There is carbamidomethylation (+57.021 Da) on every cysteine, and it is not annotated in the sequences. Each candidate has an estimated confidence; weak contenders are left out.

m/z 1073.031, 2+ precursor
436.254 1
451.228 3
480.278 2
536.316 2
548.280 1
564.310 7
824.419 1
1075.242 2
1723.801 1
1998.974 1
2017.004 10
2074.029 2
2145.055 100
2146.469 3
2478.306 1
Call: AGPPQIPHTCYVTGWGYIK
Probability: 0.90
Other candidates: -
PTMs: only the fixed ones | Chemical formula: C100H145N25O26S | Theoretical neutral mass: 2144.0513 Da | Cleavages seen: 7 of 18 | Source protein: Acrosin (Acr, P23578) | Species: Mus musculus | Neutral mass: 2144.047 Da
Ions assigned:
436.254 1 ?
451.228 3 b5
480.278 2 y4
536.316 2 a6
548.280 1 ?
564.310 7 b6
824.419 1 y7
1075.242 2 ?
1723.801 1 ?
1998.974 1 b18
2017.004 10 y17
2074.029 2 y18
2145.055 100 precursor
2146.469 3 ?
2478.306 1 ?

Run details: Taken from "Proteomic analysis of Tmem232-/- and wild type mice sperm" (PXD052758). The sample originates from Mus musculus. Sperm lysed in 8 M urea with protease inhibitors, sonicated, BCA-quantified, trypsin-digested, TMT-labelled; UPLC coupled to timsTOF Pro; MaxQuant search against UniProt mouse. Sample details: material: sperm from caudal epididymis; time: 8 weeks old; multiplexed genotypes: Tmem232 knockout and wild type. Proteins were subjected to digestion with trypsin. Analysis was carried out on timsTOF Pro. Fragments with a clear isotope pattern were recalculated as singly charged ions.